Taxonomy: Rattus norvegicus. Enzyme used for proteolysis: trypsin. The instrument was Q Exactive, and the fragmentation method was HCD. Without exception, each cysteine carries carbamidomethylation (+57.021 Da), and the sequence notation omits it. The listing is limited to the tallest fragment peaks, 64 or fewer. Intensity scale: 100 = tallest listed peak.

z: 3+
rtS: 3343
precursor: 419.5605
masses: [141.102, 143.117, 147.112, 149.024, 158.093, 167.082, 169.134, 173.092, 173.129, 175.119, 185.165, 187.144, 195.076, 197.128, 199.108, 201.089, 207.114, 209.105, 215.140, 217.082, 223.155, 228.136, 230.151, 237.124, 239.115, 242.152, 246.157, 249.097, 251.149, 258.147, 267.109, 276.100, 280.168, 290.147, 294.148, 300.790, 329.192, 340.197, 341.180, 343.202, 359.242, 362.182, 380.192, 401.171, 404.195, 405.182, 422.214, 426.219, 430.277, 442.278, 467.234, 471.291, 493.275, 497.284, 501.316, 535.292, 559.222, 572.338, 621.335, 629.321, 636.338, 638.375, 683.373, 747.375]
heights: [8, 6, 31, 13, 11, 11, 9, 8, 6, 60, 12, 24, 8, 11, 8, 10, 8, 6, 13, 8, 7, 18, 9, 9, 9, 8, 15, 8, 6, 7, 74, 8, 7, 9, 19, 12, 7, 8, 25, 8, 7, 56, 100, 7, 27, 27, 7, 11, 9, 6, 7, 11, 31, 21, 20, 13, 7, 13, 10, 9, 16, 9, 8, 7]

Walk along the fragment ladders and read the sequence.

The precursor, m/z 419.5605 with charge state 3+, has neutral mass 1255.660 Da.

y ions: C-terminus first, starting mass water plus a proton (19.018):
y1 147.112: +128.094 = K
y2 294.148: +147.036 = M(+15.99)
y4 535.292: +241.144 = a mass that would fit L/I + Q
y5 636.338: +101.046 = T
Subtract the last y ion from the whole peptide (MH+): 620.33 = a stretch of undetermined residues

b-ion series, N-terminus onward, starting at 1.007 (a proton):
b2 267.109: +266.102 = a mass that would fit E + H
b3 380.192: +113.083 = L/I
b4 493.275: +113.083 = L/I
b5 621.335: +128.060 = Q

Partial sequence: (266.102 Da)LLQT(241.144 Da)M[Oxidation]K. Mass does not tell L from I, so L stands for either.

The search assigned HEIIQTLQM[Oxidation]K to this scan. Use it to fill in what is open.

The gap of 266.102 is HE, calculated 266.102.
The gap of 241.144 is LQ, calculated 241.143.
The whole peptide comes to 1255.659 Da, against 1255.660 measured.

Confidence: secure
Fragment ions:
y1	147.112
internal-TL-CO	187.144
internal-TL-H2O	197.128
internal-TL	215.140
y2-CH4SO	230.151
a2	239.115
internal-IQ	242.152
b2-H2O	249.097
b2	267.109
internal-QM[Oxidation]	276.100
y2	294.148
b3-H2O	362.182
b3	380.192
y3-H2O	404.195
y3-NH3	405.182
y4-CH4SO	471.291
b4	493.275
y4	535.292
y5-CH4SO	572.338
b5	621.335
y5	636.338
y6-NH3	747.375